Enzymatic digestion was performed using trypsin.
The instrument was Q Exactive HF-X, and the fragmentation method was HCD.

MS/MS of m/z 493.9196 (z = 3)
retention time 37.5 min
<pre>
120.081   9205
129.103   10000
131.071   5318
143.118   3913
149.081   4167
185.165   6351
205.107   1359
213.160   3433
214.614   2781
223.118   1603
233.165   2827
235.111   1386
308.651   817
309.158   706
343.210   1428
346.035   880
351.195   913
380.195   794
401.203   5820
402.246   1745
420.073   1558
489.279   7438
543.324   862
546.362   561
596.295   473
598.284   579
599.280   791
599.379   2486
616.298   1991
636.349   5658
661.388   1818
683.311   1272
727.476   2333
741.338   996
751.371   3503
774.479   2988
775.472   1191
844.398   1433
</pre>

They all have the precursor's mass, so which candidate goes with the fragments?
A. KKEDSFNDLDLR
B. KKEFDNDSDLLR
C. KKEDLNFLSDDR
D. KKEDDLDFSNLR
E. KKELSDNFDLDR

(D)
b and y ions matched: 1 for A, 1 for B, 1 for C, 8 for D and 2 for E.

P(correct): 99%
Marked peaks: 402.246 y_3+, 489.279 y_4+, 636.349 y_5+, 751.371 y_6+, 129.103 b_2++, 616.298 b_5+, 308.651 b_5++, 844.398 b_7+, 598.284 b_5-H2O+, 120.081 immonium F